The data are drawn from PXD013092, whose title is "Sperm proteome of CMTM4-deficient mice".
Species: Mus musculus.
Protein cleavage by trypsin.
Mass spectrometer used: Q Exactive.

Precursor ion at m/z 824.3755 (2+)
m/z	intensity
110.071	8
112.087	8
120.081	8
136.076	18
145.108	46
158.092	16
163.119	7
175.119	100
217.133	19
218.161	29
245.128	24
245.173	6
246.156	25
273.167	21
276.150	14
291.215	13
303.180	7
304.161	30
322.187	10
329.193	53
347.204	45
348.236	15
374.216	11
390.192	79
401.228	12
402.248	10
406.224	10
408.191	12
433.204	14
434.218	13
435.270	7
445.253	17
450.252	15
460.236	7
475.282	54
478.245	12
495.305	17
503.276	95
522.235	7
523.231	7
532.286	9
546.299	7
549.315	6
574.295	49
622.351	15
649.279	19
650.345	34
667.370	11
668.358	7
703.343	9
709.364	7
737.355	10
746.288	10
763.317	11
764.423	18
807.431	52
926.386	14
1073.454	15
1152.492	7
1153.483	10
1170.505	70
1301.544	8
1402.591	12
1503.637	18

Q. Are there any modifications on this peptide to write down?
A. Yes, it has an iTRAQ 4-plex tag on the N-terminus.

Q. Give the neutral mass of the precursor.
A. First m/z − 1.00728, then × 2: 1646.736 Da.

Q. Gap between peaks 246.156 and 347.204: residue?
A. Delta = 101.048; match: threonine (T) (residue mass 101.048).

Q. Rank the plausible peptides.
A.
- (itraq4)-TTMPFYNSEEER (99%)

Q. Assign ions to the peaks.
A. {"112.087": "imm. R-NH3", "120.081": "imm. F", "136.076": "imm. Y", "145.108": "intact tag", "158.092": "y(1)-NH3+", "175.119": "y(1)+", "217.133": "internal-PF-CO", "218.161": "a(1)+", "245.128": "internal-PF", "246.156": "b(1)+", "304.161": "y(2)+", "329.193": "b(2)-H2O+", "347.204": "b(2)+", "408.191": "internal-PFY", "433.204": "y(3)+", "450.252": "a(3)+", "460.236": "b(3)-H2O+", "478.245": "b(3)+", "522.235": "internal-PFYN", "649.279": "y(5)+", "746.288": "y(6)-NH3+", "763.317": "y(6)+", "926.386": "y(7)+", "1073.454": "y(8)+", "1152.492": "y(9)-H2O+", "1153.483": "y(9)-NH3+", "1170.505": "y(9)+", "1301.544": "y(10)+", "1402.591": "y(11)+"}